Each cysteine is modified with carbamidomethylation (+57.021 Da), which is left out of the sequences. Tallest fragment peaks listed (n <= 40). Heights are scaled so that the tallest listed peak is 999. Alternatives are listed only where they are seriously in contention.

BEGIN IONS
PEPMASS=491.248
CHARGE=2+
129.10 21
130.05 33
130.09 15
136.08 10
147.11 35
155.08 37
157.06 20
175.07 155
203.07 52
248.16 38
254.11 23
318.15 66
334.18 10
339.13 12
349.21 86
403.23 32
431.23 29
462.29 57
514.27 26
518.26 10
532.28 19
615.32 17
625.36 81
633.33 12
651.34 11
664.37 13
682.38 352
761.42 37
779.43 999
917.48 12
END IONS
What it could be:
  DSPGYITTK [0.99]
Formula: C43H68N10O16
Calculated mass: 980.4815 Da
Bonds covered: 7 of 8
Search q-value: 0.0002
Ion assignments: 147.11 is y1 | 248.16 is y2 | 349.21 is y3 | 462.29 is y4 | 625.36 is y5 | 682.38 is y6 | 779.43 is y7 | 203.07 is b2 | 129.10 is y1-H2O | 130.09 is y1-NH3 | 664.37 is y6-H2O | 761.42 is y7-H2O | 339.13 is b4-H2O | 175.07 is a2 | 155.08 is int. PG | 318.15 is int. PGY | 334.18 is int. GYI | 431.23 is int. PGYI | 532.28 is int. PGYIT | 633.33 is int. PGYITT | 136.08 is immonium Y

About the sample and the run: Species listed for the study: Spodoptera frugiperda and Trichoplusia ni. Sample conditions: strain: High Five; material: cells; extract: tryptic peptides, high pH reversed-phase prefractionated; method: MaxQuant Andromeda peak list, HCD FTMS. Digestion protease: trypsin. Where isotope peaks gave a fragment's charge, it was converted to its singly charged m/z.